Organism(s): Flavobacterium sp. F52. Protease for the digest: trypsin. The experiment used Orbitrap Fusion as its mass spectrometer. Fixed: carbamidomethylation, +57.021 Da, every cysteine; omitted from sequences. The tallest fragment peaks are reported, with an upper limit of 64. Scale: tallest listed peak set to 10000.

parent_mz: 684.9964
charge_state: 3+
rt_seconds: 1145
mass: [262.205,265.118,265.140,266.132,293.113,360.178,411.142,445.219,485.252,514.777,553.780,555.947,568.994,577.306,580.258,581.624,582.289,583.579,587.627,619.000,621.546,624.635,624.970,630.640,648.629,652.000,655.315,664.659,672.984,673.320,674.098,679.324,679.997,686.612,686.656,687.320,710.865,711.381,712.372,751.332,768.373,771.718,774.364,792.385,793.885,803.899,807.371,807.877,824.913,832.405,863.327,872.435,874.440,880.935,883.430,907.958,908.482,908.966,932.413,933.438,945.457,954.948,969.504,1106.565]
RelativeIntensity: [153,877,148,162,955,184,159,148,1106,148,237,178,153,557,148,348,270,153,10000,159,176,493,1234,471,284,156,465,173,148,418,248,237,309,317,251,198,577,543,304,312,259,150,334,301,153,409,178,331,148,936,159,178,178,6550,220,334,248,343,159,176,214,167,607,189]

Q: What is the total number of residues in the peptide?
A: It contains 18 residues.

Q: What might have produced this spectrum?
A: YEPGADWKHPEGPQSNIK
Confidence: near certain

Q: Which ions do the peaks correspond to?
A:
- y16+++, 587.627
- y16++, 880.935
- y9++, 485.252
- b2, 293.113
- y15++, 832.405
- a2, 265.118
- y9, 969.504
- y12++, 710.865
- y17+++, 630.640
- int(PGADWK), 655.315
- y14++, 803.899
- y13++, 768.373
- y10++, 553.780
- p-NH3+++, 679.324
- y17++, 945.457
- y10, 1106.565
- y8, 872.435